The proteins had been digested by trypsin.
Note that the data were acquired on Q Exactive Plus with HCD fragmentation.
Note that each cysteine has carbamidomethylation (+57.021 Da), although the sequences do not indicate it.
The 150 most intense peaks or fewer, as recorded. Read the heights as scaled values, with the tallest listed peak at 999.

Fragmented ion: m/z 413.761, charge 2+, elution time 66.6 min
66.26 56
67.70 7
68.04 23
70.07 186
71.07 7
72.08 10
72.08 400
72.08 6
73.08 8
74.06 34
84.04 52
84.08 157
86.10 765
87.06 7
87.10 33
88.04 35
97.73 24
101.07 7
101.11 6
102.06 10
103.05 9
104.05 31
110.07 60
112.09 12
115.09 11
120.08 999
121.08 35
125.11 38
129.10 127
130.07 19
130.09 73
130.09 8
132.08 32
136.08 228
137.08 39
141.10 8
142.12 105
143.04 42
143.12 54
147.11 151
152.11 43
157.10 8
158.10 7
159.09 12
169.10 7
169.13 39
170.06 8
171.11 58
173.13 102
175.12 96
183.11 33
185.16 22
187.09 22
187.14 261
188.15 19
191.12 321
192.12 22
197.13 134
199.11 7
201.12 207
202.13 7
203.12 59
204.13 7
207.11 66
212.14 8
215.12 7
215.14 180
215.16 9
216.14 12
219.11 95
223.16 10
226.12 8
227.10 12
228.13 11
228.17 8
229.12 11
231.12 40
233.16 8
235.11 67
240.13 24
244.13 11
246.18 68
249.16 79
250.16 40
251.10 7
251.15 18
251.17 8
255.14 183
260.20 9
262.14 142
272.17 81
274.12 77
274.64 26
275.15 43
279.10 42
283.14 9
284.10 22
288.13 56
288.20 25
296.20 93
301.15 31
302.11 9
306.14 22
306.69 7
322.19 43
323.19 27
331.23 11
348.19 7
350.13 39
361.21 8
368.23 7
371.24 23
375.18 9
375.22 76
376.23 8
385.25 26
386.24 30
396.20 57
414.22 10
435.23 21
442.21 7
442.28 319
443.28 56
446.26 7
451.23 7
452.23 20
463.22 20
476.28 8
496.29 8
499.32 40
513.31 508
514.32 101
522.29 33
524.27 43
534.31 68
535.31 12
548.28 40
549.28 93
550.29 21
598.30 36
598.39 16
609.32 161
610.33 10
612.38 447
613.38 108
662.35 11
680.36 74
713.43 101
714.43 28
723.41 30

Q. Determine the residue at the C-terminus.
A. R, arginine.

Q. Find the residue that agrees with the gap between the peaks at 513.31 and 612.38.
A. The distance between the peaks is 99.07, which fits the residue mass of valine (V), 99.07.

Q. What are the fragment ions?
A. 175.12 (y1) | 272.17 (y2) | 385.25 (y3) | 442.28 (y4) | 513.31 (y5) | 612.38 (y6) | 306.69 (y6^2+) | 713.43 (y7) | 215.14 (b2) | 255.14 (y2-NH3) | 368.23 (y3-NH3) | 496.29 (y5-NH3) | 197.13 (b2-H2O) | 296.20 (b3-H2O) | 187.14 (a2) | 143.12 (internal-VA-CO) | 171.11 (internal-VA) | 173.13 (internal-TV-CO) | 183.11 (internal-TV-H2O) | 201.12 (internal-TV) | 228.13 (internal-VAG) | 70.07 (Imm-P) | 72.08 (Imm-V) | 74.06 (Imm-T) | 86.10 (Imm-L/I) | 112.09 (Imm-R-NH3) | 71.07 (Imm-P 13C) | 73.08 (Imm-V 13C) | 87.10 (Imm-L/I 13C) | 188.15 (a2 13C) | 202.13 (internal-TV 13C) | 216.14 (b2 13C) | 443.28 (y4 13C) | 514.32 (y5 13C) | 613.38 (y6 13C) | 714.43 (y7 13C)

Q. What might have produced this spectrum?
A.
1. LTVAGLPR | 99%

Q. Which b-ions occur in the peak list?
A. b2.